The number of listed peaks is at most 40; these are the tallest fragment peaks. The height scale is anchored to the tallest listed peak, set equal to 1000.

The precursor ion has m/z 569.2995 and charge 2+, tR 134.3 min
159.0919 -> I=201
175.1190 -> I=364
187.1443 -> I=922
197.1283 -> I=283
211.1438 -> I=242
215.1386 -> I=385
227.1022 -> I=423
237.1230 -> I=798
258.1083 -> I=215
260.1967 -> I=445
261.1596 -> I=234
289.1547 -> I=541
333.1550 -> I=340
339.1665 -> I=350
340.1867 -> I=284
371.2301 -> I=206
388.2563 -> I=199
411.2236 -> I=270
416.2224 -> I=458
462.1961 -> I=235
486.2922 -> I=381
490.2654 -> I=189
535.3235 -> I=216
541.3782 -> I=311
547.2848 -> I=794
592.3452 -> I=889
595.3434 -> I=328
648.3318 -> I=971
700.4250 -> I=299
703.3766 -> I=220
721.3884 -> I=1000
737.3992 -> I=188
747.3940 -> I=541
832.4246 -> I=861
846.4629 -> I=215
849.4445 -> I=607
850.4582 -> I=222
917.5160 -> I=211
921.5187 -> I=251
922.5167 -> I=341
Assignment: (fo)-FIQEGFQIK (prob. 85%) or something unlisted (prob. 15%)
Mods: formylation on the N-terminus; Precursor mass error: -1.9 ppm; Bonds covered: 6 of 8; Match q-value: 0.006; Protein: Nucleoside diphosphate kinase (ndk, O67528); Protein's organism: Aquifex aeolicus; Measured neutral mass: 1136.584 Da
Fragment annotation: 260.1967 y2, 388.2563 y3, 535.3235 y4, 592.3452 y5, 721.3884 y6, 849.4445 y7, 289.1547 b2, 371.2301 y3-17, 703.3766 y6-18, 832.4246 y7-17, 416.2224 y7-18^2, 261.1596 a2, 333.1550 internal-GFQ, 462.1961 internal-QEGF

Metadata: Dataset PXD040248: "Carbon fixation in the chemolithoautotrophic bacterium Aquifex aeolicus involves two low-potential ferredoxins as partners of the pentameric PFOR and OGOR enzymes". Taxon: Aquifex aeolicus. The sample: strain: VF5; material: cells; medium: SME mineral medium with thiosulfate under H2/CO2; time: late exponential phase; extract: total protein extract (5% SDS), S-Trap digestion. Peptides were generated by digestion with trypsin. Recorded with HCD fragmentation (instrument: Q Exactive).